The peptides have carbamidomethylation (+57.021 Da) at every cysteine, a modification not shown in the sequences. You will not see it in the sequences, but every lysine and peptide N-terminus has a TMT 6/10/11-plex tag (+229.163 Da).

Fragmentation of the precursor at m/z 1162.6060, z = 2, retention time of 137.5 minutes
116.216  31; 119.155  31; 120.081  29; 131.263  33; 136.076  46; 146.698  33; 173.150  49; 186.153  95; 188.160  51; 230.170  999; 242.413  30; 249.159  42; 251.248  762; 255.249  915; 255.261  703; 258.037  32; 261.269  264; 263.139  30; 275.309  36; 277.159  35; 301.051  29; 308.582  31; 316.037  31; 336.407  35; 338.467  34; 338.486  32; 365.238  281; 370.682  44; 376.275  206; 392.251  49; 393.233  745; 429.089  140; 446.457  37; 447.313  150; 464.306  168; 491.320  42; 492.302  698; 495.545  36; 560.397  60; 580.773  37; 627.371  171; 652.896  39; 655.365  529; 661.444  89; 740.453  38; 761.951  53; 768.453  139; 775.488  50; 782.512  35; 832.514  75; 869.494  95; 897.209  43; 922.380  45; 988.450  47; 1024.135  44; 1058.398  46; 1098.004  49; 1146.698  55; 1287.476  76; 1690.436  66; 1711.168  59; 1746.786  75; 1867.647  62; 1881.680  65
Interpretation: YVYITGCDSGFGNTLAK [very strong, 99%]
Elemental formula: C99[13C]8H164N22[15N]2O31S; Theoretical neutral mass: 2323.1924 Da; Matched intensity: 51%; Protein match: Dehydrogenase/reductase (SDR family) member 9 (A0A3Q2DN16); Order taken from the database: G6-F11
Peak labels: 230.17 -> whole tag | 393.23 -> b1 | 492.30 -> b2 | 655.37 -> b3 | 365.24 -> a1 | 376.28 -> y1 | 627.37 -> a3 | 464.31 -> a2 | 447.31 -> y2 | 768.45 -> b4 | 869.49 -> b5 | 661.44 -> y4 | 832.51 -> y6 | 1746.79 -> b14-H2O | 560.40 -> y3 | 775.49 -> y5 | 136.08 -> Y immonium | 740.45 -> a4 | 120.08 -> F immonium

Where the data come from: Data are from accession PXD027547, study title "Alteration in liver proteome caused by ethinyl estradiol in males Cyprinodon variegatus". The biological material was derived from Cyprinodon variegatus. The digest was prepared with trypsin. Data were collected on LTQ Orbitrap Elite.